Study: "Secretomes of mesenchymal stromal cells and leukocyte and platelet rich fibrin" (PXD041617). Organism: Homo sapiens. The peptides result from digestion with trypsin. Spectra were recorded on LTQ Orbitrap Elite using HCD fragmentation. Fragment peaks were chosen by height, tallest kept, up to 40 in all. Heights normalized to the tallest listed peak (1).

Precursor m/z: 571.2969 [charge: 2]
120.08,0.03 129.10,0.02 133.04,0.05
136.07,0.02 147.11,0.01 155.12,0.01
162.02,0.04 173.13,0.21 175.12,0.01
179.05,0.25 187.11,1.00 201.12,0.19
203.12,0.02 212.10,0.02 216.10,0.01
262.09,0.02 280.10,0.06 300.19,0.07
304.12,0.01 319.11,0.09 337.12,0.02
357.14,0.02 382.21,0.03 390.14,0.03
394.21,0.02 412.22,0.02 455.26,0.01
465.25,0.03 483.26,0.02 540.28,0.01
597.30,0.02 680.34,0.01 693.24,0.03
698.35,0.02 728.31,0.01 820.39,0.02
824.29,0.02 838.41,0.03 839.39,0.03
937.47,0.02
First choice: ASGPGLNTTGVPA [90%]
Chemical formula: C48H80N14O18
Calculated mass: 1140.5775 Da
Intensity explained: 48%
Cleavages seen: 5 of 12
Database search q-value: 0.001
Protein: Filamin-A (FLNA, P21333)
Precursor neutral mass: 1140.579 Da
Peptide ends: one end was not made by the enzyme
Peak labels: 187.11 y2, 216.10 b3, 483.26 b6, 597.30 b7, 698.35 b8, 465.25 b6-18, 680.34 b8-18, 838.41 b10-18, 839.39 b10-17, 937.47 b11-18, 455.26 a6, 212.10 internal GPG, 382.21 internal PGLN